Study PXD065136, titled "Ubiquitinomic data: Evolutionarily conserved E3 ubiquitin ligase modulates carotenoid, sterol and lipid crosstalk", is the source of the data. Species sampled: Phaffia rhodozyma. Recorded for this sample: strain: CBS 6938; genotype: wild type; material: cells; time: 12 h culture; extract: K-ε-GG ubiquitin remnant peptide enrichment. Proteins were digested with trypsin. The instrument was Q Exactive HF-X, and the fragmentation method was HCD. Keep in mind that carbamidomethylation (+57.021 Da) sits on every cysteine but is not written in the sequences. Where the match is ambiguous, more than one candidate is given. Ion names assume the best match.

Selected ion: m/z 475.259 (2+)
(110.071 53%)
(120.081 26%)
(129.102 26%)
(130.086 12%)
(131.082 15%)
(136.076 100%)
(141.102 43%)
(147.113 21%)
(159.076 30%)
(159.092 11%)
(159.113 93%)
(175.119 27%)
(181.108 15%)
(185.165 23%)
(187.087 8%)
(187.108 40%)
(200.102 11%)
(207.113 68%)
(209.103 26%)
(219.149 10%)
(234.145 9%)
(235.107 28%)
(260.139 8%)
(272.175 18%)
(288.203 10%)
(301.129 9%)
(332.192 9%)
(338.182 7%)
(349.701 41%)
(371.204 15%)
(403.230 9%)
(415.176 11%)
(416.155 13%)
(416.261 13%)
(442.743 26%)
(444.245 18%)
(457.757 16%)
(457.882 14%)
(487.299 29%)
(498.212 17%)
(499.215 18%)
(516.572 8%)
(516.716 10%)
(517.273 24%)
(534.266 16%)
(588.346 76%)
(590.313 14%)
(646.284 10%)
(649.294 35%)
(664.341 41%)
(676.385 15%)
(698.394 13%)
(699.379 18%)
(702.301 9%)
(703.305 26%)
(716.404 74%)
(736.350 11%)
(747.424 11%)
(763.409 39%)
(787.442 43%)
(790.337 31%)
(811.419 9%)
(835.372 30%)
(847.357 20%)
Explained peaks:
147.113 y1
332.192 y3
403.230 y4
517.273 y5
664.341 y6
763.409 y7
187.108 b2
129.102 y1-H2O
130.086 y1-NH3
159.113 a2
120.081 imm F
Possible sequences:
1. SVVFNANAK	almost certain, 99%
Theoretical neutral mass: 948.5029 Da
Backbone bonds with an ion: 6 of 8
Protein match: Nuclear polyadenylated RNA binding protein (A0A0F7STH9)
Organism: Phaffia rhodozyma
Neutral mass: 948.503 Da
Order not shown by the fragments: S1-V2, N7-A8